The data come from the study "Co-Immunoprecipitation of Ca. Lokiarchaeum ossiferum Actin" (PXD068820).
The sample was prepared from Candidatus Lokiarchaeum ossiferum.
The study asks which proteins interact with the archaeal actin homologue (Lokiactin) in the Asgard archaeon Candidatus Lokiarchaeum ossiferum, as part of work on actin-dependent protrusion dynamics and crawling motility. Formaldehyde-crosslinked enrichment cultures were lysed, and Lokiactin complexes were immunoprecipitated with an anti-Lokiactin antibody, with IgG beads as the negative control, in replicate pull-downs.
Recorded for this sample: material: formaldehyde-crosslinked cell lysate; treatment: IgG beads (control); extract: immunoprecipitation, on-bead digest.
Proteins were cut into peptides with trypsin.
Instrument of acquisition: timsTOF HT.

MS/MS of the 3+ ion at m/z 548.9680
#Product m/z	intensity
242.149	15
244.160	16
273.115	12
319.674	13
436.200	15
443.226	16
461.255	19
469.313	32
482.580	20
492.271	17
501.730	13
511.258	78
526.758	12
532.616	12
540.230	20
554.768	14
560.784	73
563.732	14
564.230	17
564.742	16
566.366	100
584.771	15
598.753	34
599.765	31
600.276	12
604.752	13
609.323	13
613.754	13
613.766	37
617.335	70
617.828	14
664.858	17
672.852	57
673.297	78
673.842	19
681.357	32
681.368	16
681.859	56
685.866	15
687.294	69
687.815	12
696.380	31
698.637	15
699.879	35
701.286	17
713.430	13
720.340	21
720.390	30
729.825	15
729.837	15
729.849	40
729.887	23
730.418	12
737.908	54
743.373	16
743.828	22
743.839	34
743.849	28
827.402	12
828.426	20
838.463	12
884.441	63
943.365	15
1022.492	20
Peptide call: GLIQIVHGMAEHALR - very strong, 99%
Chemical formula: C72H121N23O19S
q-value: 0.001
Measured neutral mass: 1643.882 Da
Fragment annotation: {"696.380": "y6", "884.441": "y8 +GM", "511.258": "y9++ +H", "560.784": "y10++ +V", "617.335": "y11++ +I", "681.357": "y12++ +Q", "737.908": "y13++ +I", "492.271": "y13+++", "672.852": "y12-NH3++"}